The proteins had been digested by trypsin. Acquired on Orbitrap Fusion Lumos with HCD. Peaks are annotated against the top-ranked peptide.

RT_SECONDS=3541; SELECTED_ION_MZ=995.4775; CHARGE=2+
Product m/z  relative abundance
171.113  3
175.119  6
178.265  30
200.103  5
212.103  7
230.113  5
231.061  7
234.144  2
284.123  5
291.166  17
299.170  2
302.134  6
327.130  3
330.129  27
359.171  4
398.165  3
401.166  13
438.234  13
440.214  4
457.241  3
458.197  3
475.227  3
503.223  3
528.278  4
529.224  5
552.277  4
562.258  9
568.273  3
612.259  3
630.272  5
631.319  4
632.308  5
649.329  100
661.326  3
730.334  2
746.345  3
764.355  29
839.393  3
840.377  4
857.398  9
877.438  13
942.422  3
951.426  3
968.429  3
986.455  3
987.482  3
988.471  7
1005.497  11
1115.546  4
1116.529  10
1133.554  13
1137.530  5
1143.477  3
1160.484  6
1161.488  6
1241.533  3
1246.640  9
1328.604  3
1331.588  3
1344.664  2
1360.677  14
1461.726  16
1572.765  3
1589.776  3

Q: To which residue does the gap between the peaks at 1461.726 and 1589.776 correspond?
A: The separation is 128.050, consistent with glutamine (Q) at residue mass 128.059.

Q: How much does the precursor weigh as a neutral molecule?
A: Applying (m/z − 1.00728) × 2 yields 1988.940 Da.

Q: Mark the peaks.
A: 649.329 (y6), 764.355 (y7), 330.129 (b3), 291.166 (y3), 1461.726 (y13), 1360.677 (y12), 877.438 (y8), 401.166 (b4), 438.234 (y4), 1133.554 (y10), 1005.497 (y9), 1116.529 (y10-NH3), 1246.640 (y11), 857.398 (b8), 988.471 (y9-NH3), 231.061 (b2), 212.103 (internal PN), 302.134 (a3), 630.272 (b6), 632.308 (y6-NH3), 200.103 (internal AQ), 529.224 (b5), 230.113 (internal QT), 1115.546 (y10-H2O), 631.319 (y6-H2O), 440.214 (internal IDPN), 840.377 (b8-NH3), 552.277 (y5), 359.171 (internal PNF), 968.429 (b9-NH3), 746.345 (y7-H2O), 457.241 (internal QTNL), 1572.765 (y14-NH3), 839.393 (b8-H2O), 327.130 (internal DPN), 612.259 (b6-H2O), 987.482 (y9-H2O), 503.223 (internal PNFGS), 1589.776 (y14), 171.113 (internal VA), 234.144 (y2), 299.170 (internal VAQ)

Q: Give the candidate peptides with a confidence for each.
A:
1. DDVAQTNLQQIDPNFGSK | secure, 99%

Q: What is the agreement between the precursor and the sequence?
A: With a calculated m/z of 995.4793, the error comes to -1.8 ppm.

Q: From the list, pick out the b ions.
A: b2, b3, b4, b5, b6 and b8.